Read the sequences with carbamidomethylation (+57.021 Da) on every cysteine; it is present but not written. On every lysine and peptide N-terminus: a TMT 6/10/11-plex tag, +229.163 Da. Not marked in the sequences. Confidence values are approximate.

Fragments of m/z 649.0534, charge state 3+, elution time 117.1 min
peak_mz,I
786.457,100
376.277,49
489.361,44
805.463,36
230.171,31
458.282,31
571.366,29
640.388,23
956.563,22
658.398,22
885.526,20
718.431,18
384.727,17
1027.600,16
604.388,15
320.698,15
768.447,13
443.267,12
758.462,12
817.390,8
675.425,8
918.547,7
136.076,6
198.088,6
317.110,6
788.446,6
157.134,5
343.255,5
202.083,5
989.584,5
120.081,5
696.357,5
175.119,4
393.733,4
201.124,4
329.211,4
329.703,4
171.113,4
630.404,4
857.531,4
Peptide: LDLSQVAAISNDLK, probability 0.99
Modified residues: only the fixed ones
Molecular formula: C80[13C]8H151N19[15N]2O27
Matched intensity: 83%
Backbone bonds with an ion: 13 of 13
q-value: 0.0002
Species: Mus musculus
Precursor neutral mass: 1944.138 Da
Cleavage: one end was not made by the enzyme
Peak identities:
786.46 b(5)
376.28 y(1)
489.36 y(2)
805.46 y(5)
230.17 cleaved tag
458.28 b(2)
571.37 b(3)
640.39 b(4)-18
956.56 b(7)
658.40 b(4)
885.53 b(6)
718.43 y(4)
1027.60 b(8)
604.39 y(3)
768.45 b(5)-18
758.46 a(5)
918.55 y(6)
317.11 int(SND)
343.26 b(1)
202.08 int(SN)
989.58 y(7)
201.12 int(LS)
171.11 int(VA)
630.40 a(4)
857.53 a(6)

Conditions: Taxon: Mus musculus. Digestion protease: trypsin. Recorded on Orbitrap Fusion Lumos.